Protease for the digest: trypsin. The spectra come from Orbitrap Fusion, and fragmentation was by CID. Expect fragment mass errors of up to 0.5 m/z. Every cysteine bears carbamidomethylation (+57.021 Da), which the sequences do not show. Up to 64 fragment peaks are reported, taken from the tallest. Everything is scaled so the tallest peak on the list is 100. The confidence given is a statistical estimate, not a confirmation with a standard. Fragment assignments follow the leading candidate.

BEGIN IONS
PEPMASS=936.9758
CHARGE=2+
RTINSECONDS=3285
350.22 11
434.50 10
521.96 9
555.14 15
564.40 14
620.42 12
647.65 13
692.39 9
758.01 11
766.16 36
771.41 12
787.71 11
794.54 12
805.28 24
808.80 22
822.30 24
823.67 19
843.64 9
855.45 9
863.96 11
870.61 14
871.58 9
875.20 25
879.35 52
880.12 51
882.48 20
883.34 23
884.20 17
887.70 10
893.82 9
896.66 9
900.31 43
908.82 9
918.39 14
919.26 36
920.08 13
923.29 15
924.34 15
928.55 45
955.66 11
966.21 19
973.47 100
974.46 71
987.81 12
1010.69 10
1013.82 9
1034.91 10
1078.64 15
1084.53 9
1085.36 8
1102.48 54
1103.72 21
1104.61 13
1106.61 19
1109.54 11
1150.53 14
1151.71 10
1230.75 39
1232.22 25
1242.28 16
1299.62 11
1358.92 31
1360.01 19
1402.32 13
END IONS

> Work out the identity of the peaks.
{"564.40": "y4", "692.39": "y5", "805.28": "y6", "973.47": "y8", "1102.48": "y9", "1230.75": "y10", "1358.92": "y12", "879.35": "y17^2", "771.41": "b9", "900.31": "b10", "1084.53": "y9-H2O", "555.14": "b7-NH3", "883.34": "b10-NH3", "884.20": "b10-NH3 isotope", "974.46": "y8 isotope", "1360.01": "y12 isotope"}

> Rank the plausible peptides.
{"DNGGGNGAKEPALQLFER": "confident, 99%"}

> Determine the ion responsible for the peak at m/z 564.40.
The ion y4 accounts for m/z 564.40: the last 4 residues (LFER), charge 1+.

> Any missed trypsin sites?
1 altogether: after K9.

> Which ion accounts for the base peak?
What appears at m/z 973.47 is y8, namely the last 8 residues (PALQLFER), charge 1+.

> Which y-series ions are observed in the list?
y4, y5, y6, y8, y9, y10, y12 and y17.